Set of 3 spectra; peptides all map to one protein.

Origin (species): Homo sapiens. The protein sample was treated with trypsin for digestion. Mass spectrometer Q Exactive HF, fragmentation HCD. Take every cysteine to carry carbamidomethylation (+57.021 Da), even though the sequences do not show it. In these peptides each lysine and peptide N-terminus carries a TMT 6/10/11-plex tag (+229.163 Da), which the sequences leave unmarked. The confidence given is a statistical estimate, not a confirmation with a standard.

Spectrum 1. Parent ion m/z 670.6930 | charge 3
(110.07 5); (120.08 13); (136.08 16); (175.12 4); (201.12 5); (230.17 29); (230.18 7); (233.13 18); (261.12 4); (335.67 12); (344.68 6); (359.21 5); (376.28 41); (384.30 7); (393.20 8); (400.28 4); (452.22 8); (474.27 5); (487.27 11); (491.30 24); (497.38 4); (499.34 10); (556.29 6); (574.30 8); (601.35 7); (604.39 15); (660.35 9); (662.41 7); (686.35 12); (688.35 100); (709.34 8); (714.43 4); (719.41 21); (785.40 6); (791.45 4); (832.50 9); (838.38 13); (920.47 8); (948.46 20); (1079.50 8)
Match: EQSNPYMVLDIDK (prob. 99%)
What each peak is: 376.28 [y1] | 491.30 [y2] | 604.39 [y3] | 719.41 [y4] | 832.50 [y5] | 359.21 [b1] | 487.27 [b2] | 574.30 [b3] | 688.35 [b4] | 785.40 [b5] | 948.46 [b6] | 1079.50 [b7] | 556.29 [b3-H2O] | 660.35 [a4] | 920.47 [a6] | 233.13 [int PY-CO] | 261.12 [int PY] | 136.08 [Y immonium] | 230.17 [whole tag]

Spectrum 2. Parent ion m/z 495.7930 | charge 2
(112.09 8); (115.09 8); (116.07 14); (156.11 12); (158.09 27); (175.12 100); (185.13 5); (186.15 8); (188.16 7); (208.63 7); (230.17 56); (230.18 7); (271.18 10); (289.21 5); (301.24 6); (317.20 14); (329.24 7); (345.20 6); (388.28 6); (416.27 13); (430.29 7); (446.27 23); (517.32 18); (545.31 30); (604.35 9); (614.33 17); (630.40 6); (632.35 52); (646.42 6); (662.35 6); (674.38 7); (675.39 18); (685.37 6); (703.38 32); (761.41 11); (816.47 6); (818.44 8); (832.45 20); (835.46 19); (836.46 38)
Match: SVESALR (prob. 99%)
What each peak is: 175.12 [y1] | 446.27 [y4] | 674.38 [y6] | 317.20 [b1] | 416.27 [b2] | 545.31 [b3] | 632.35 [b4] | 703.38 [b5] | 816.47 [b6] | 158.09 [y1-NH3] | 271.18 [y2-NH3] | 614.33 [b4-H2O] | 685.37 [b5-H2O] | 289.21 [a1] | 388.28 [a2] | 517.32 [a3] | 604.35 [a4] | 675.39 [a5] | 185.13 [int AL] | 112.09 [R-NH3 immonium] | 230.17 [whole tag]

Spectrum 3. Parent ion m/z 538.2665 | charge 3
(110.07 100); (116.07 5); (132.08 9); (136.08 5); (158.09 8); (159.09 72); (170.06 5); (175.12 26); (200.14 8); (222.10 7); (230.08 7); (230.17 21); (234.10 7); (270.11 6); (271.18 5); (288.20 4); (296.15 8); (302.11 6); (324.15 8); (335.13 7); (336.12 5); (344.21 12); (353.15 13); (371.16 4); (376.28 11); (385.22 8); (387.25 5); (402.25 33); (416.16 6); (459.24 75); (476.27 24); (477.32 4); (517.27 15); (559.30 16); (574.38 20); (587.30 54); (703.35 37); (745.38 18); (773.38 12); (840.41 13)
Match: NDQWHWDNIR (prob. 99%)
What each peak is: 175.12 [y1] | 288.20 [y2] | 402.25 [y3] | 517.27 [y4] | 703.35 [y5] | 840.41 [y6] | 344.21 [b1] | 459.24 [b2] | 587.30 [b3] | 773.38 [b4] | 158.09 [y1-NH3] | 271.18 [y2-NH3] | 385.22 [y3-NH3] | 559.30 [a3] | 745.38 [a4] | 230.08 [int DN] | 296.15 [int WH-CO] | 302.11 [int WD] | 324.15 [int WH] | 416.16 [int WDN] | 110.07 [H immonium] | 159.09 [W immonium] | 230.17 [whole tag]

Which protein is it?
Rho-associated protein kinase 2 (ROCK2, O75116).

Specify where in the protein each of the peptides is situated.
NDQWHWDNIR (356-365), SVESALR (493-499), EQSNPYMVLDIDK (1192-1204).

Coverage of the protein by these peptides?
The peptides include 30 of the 1388 residues of the protein (2%).